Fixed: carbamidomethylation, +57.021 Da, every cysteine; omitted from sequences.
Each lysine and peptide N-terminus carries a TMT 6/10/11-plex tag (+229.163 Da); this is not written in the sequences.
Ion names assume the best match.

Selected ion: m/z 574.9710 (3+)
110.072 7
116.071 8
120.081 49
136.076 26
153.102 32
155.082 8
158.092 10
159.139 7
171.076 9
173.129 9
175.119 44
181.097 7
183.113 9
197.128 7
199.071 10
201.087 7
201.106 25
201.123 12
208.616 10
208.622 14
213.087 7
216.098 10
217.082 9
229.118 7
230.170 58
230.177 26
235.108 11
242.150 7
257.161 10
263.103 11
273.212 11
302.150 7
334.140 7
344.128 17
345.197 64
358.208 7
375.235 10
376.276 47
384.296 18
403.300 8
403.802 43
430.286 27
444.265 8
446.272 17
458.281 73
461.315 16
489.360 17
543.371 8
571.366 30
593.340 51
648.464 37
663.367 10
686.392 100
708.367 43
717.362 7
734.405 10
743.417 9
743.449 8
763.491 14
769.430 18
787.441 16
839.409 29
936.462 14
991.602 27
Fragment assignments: 120.08 [imm F], 158.09 [y1-NH3], 173.13 [internal TV-CO], 175.12 [y1], 183.11 [internal TV-H2O], 199.07 [internal DT-H2O], 201.12 [internal TV], 217.08 [internal DT], 229.12 [internal ID], 230.17 [cleaved tag], 235.11 [internal DF-CO], 257.16 [y2-NH3], 263.10 [internal DF], 334.14 [internal DFA], 344.13 [internal PMD], 345.20 [b1], 358.21 [y3-NH3], 375.24 [y3], 430.29 [a2], 446.27 [y4], 458.28 [b2], 543.37 [a3], 571.37 [b3], 593.34 [y5], 686.39 [b4], 708.37 [y6], 769.43 [b5-H2O], 787.44 [b5], 839.41 [y7], 936.46 [y8]
Sequences that fit:
  DIIDTPMDFATVR 0.99
Chemical formula: C73[13C]4H124N17[15N]O24S
Monoisotopic mass: 1721.8861 Da
Error: +2.9 ppm
Matched intensity: 60%
Backbone bonds with an ion: 11 of 12
From protein: PH-interacting protein (PHIP, Q8WWQ0)
Position in protein: 1355-1367
Protein's organism: Homo sapiens
Residues whose order the peaks leave open: T11-V12

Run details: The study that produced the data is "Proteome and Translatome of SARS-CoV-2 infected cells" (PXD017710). organism=Homo sapiens. Experimental condition: run type: fraction series; material: cells; fraction: 3. The peptides come from proteins digested with trypsin. The instrument was Q Exactive HF, and the fragmentation method was HCD.